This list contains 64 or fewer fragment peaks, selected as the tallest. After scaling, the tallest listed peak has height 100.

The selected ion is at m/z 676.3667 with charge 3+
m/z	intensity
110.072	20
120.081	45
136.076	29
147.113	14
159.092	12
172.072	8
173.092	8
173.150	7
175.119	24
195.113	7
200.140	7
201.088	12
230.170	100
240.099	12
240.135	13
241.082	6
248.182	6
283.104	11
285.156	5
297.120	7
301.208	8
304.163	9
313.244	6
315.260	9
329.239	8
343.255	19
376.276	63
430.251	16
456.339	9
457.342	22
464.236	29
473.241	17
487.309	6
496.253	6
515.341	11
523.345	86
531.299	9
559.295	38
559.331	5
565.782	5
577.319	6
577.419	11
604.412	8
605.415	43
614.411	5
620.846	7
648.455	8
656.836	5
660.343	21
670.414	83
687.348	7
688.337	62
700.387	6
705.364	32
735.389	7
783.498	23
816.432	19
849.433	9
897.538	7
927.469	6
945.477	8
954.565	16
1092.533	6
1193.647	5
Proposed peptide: AEEEK[TMT6plex]EQGNLFFK[TMT6plex], probability 0.99
Calculated monoisotopic mass: 2026.0777 Da; Precursor mass error: +0.3 ppm; Explained intensity: 47%; Backbone bonds with an ion: 9 of 12; Order not shown by the fragments: A1-E2, E3-K5
Assignments: Imm-F at 120.08; a2 at 173.09; b2 at 201.09; cleaved tag at 230.17; int GNL at 285.16; y1 at 376.28; b6-H2O++ at 464.24; b6++ at 473.24; y2 at 523.35; b8++ at 565.78; y3 at 670.41; y4 at 783.50; b5 at 816.43; y5 at 897.54; b6-H2O at 927.47; b6 at 945.48; y6 at 954.57; y8-H2O at 1193.65

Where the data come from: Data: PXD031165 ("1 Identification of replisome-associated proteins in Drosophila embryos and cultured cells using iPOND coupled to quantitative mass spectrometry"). Organism of origin: Drosophila melanogaster. The sample: extract: iPOND streptavidin pull-down of EdU-labelled nascent chromatin; multiplexed conditions: EdU pulse and thymidine chase replicates. Digestion protease: trypsin. The data were collected using HCD fragmentation.